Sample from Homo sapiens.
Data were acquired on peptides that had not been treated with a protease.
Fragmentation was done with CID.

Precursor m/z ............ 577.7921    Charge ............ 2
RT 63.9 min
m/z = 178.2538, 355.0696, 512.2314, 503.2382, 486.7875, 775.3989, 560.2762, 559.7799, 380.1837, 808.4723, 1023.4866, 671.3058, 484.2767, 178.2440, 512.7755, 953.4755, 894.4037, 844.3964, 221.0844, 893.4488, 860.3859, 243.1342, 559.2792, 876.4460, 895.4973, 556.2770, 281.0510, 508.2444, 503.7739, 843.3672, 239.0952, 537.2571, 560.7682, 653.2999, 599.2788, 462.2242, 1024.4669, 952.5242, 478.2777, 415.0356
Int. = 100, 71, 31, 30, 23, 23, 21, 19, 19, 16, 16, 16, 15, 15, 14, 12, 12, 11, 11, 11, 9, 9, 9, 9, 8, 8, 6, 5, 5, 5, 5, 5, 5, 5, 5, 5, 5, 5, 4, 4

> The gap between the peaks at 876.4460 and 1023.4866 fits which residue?
Gap of 147.0406 observed, consistent with residue mass 147.0354 for methionine (M) with oxidation.

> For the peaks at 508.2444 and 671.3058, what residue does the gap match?
The step is 163.0614; tyrosine (Y) has residue mass 163.0633 and matches it.

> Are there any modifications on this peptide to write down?
Yes, it carries oxidation on M8.

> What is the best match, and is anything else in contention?
QLLEYQTM[+15.9949]L
P(correct): 0.98

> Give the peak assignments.
y3 (380.1837), b4 (484.2767), y4 (508.2444), y5-H2O (653.2999), y5 (671.3058), b6 (775.3989), b7 (876.4460), b8 (1023.4866)

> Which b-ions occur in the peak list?
b4, b6, b7 and b8.

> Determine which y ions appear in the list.
y3, y4 and y5.

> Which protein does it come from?
Centrosomal protein of 295 kDa (CEP295, Q9C0D2), residues 602 to 610.